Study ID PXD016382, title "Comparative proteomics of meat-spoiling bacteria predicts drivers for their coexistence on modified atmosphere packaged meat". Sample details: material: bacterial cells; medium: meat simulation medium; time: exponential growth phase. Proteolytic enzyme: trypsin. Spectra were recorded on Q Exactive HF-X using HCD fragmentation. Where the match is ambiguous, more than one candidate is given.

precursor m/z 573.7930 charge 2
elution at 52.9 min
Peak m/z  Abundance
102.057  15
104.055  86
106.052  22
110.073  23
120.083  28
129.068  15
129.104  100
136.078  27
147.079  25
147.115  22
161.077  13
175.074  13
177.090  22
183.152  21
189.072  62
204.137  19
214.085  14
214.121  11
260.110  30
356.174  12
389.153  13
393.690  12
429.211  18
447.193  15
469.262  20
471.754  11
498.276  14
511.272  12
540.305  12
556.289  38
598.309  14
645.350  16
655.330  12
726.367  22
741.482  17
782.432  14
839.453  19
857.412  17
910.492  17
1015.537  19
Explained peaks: {"y1 +S": 106.052, "y2 +A": 177.090, "y5 +HAL": 498.276, "y6 +F": 645.350, "y10": 1015.537, "b2 +MG": 189.072, "b3 +A": 260.110, "b4 +E": 389.153, "b7^2 +IFH": 393.690, "b8 +A": 857.412, "b8^2": 429.211, "a2": 161.077, "int(GA)": 129.068, "int(IFHA)": 469.262, "imm E": 102.057, "imm M": 104.055, "imm H": 110.073, "imm F": 120.083}
Ranked matches: {"MGAEIFHALAS": 0.99}
Mods: none
Elemental formula: C51H79N13O15S
Mass error: +15.3 ppm
Intensity explained: 49%
Cleavages seen: 10 of 10
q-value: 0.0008
Source protein: Enolase (eno, A0A1D2K5L8)
Neutral mass: 1145.571 Da
Termini: one end was not made by the enzyme